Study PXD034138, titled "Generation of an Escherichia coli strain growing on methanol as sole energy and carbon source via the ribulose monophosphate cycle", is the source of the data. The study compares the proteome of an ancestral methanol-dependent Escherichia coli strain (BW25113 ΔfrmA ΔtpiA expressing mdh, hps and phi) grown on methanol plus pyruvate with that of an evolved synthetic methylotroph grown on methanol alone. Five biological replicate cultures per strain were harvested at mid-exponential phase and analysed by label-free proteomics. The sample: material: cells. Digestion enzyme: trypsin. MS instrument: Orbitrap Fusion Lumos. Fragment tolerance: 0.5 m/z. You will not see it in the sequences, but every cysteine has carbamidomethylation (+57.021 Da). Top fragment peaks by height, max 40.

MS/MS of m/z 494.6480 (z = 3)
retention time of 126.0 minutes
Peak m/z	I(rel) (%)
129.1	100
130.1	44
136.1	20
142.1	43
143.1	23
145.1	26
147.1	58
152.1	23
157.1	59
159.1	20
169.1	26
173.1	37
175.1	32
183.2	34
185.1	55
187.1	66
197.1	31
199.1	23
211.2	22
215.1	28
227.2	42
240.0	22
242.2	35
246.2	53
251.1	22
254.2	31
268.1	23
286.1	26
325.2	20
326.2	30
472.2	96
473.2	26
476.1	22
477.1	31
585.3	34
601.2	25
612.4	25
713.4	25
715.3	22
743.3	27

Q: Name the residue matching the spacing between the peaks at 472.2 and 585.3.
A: The gap equals 113.1 and corresponds to leucine or isoleucine (L/I), which has a residue mass of 113.1.

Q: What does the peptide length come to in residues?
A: The peptide is 14 residues long.

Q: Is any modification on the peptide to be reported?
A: None to report.

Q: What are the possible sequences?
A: LTALASVLKLPEVK
Probability correct: 0.99
Other possibilities: none

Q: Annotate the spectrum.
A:
* 129.1 = y1-H2O
* 147.1 = y1
* 187.1 = a2
* 197.1 = b2-H2O
* 215.1 = b2
* 246.2 = y2
* 268.1 = b3-H2O
* 286.1 = b3
* 472.2 = y4
* 473.2 = y4 M+1
* 585.3 = y5
* 713.4 = y6

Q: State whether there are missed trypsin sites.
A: missed=1; after K9.

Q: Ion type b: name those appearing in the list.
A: b2 and b3.